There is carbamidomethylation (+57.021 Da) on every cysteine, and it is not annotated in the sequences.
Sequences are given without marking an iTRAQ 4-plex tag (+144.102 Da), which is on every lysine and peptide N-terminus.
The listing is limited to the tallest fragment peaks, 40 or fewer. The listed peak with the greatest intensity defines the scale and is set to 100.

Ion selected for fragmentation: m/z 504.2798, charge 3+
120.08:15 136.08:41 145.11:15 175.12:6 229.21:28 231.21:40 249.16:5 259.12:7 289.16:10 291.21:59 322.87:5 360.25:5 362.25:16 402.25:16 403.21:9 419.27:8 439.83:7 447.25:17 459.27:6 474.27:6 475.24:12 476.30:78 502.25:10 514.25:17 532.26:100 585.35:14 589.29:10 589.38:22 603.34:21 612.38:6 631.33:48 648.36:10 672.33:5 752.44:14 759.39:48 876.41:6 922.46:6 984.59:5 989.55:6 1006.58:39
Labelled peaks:
- 291.21: y1
- 419.27: y2
- 476.30: y3
- 589.38: y4
- 752.44: y5
- 289.16: b2
- 475.24: b3
- 532.26: b4
- 631.33: b5
- 759.39: b6
- 922.46: b7
- 402.25: y2-17
- 459.27: y3-17
- 514.25: b4-18
- 447.25: a3
- 603.34: a5
- 136.08: imm(Y)
- 145.11: whole tag
Top hit: GSWGVQYLGQK (prob. 99%)
PTMs: only the fixed ones
Formula: C64[13C]6H107N17[15N]2O18
Calculated monoisotopic mass: 1509.8183 Da
Intensity explained: 67%
Bonds covered: 9 of 10
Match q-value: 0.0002
Observed mass: 1509.818 Da

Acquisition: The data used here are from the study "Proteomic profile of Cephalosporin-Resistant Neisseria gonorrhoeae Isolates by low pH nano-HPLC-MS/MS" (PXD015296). This sample is of Neisseria gonorrhoeae origin. The sample: material: cells; medium: GC agar; time: 20 h growth; extract: whole-cell lysate, tryptic peptides; itraq channels: reference strain ATCC 49226 (114) and three cephalosporin-resistant clinical isolates (115, 116, 117). The protein sample was treated with trypsin for digestion. Instrument | Q Exactive.